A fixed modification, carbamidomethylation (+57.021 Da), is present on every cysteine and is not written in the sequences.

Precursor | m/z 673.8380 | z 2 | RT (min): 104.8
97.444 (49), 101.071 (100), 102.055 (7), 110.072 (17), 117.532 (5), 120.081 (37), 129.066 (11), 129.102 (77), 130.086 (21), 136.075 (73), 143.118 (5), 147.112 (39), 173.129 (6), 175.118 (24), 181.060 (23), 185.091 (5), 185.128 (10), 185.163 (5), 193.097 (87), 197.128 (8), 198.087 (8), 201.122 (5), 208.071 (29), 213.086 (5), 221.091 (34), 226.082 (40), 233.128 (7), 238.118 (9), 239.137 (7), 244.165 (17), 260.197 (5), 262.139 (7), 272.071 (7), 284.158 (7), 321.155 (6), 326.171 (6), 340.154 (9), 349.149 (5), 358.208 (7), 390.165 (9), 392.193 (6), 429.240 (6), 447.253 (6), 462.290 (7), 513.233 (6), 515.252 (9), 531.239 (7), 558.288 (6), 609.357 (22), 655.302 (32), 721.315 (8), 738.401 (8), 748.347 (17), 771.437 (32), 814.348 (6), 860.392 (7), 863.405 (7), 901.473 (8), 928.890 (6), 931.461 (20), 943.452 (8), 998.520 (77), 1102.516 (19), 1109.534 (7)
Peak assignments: 147.112 y1 +K | 260.197 y2 +L | 462.290 y4 +TT | 609.357 y5 +F | 738.401 y6 +E | 998.520 y8 +PY | 221.091 b2 +GY | 349.149 b3 +Q | 129.102 y1-H2O | 130.086 y1-NH3 | 193.097 a2 | 321.155 a3 | 390.165 PYE internal | 101.071 imm. Q | 102.055 imm. E | 120.081 imm. F | 136.075 imm. Y
Possible identities: {"GYQPYEFTTLK": 0.99}
PTMs: none | Molecular formula: C64H91N13O19 | Calculated monoisotopic mass: 1345.6554 Da | Matched intensity: 52% | Cleavages seen: 7 of 10 | Taxon: Mus musculus | Order taken from the database: G1-Y2, P4-Y5

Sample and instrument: Taxonomy: Mus musculus. Conditions of this sample: material: whole brain lysate immunoprecipitate; treatment: anti-Gαo IP, GTPγS; dose: 100 µM nucleotide; extract: gel plug in-gel tryptic digest. Digestion enzyme: trypsin. Instrument and fragmentation method: Q Exactive Plus, HCD.